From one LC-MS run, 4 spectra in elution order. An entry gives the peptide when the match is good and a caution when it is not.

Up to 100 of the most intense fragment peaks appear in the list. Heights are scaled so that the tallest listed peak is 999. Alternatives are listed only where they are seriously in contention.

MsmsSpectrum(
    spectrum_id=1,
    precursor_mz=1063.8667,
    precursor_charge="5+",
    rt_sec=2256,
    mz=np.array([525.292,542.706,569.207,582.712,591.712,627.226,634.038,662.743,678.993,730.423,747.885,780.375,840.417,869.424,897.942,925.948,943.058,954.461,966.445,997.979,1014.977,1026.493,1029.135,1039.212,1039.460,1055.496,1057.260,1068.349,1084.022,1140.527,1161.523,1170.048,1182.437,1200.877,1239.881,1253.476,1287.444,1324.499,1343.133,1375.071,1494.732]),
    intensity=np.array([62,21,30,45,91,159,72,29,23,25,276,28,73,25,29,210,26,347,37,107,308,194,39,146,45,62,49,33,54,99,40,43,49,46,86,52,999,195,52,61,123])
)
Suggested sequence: no confident match

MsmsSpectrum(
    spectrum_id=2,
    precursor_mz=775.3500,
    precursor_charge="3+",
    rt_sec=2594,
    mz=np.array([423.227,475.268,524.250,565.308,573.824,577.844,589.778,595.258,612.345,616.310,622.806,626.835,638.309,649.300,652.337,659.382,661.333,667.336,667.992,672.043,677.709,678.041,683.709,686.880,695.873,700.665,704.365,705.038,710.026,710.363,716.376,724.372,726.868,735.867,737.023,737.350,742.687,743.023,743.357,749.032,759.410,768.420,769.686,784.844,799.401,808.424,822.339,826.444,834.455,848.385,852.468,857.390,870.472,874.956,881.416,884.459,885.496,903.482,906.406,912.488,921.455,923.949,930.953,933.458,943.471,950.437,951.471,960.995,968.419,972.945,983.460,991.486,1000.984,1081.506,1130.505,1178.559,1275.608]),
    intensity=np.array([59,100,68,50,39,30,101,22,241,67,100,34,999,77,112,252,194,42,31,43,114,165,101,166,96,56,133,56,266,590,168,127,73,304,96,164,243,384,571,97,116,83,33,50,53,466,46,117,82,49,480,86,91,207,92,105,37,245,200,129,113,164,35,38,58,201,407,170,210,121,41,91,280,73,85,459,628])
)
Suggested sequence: none found

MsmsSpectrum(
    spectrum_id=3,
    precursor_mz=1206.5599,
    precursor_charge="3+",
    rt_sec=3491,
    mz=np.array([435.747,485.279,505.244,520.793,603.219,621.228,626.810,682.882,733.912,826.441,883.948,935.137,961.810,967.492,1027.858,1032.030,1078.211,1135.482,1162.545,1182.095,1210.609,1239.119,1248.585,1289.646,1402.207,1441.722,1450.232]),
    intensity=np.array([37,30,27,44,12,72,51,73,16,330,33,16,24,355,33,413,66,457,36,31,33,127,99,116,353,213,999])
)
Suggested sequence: not identified

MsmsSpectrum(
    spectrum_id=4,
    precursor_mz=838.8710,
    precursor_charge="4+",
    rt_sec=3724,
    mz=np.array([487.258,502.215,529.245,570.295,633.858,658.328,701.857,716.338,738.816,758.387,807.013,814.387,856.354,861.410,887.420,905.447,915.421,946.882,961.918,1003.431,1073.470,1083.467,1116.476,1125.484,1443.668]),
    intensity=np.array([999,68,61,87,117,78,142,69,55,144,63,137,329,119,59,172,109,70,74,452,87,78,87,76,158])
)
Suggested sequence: TVAISDAAQLPHDYC(cam)TT(ph)PGGTLFSTT(ph)PGGTR
Chance of being right: 20%
Not ruled out: TVAISDAAQLPHDY(ph)C(cam)TTPGGTLFSTT(ph)PGGTR [10%]; TVAIS(ph)DAAQLPHDYC(cam)TTPGGTLFSTT(ph)PGGTR [5%]; T(ph)VAISDAAQLPHDYC(cam)TTPGGTLFSTT(ph)PGGTR [5%]; anything else [60%]
The site of the modification is ambiguous.
Annotated peaks (top candidate):
mz,ion
487.258,y5+
502.215,y9++
570.295,y6-H3PO4+
658.328,b7+
758.387,y8-H3PO4+
814.387,prec-H3PO4++++
856.354,y8+
905.447,y9-H3PO4+
1003.431,y9+

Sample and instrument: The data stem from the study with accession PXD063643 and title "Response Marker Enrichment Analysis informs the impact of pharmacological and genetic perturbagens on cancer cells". The sample was prepared from Homo sapiens. The sample: strain: HL-60; material: acute myeloid leukaemia cell line cells; health: acute myeloid leukaemia; extract: phosphopeptide enrichment (TiO2). Digestion of the proteins employed trypsin. Measured on Q Exactive.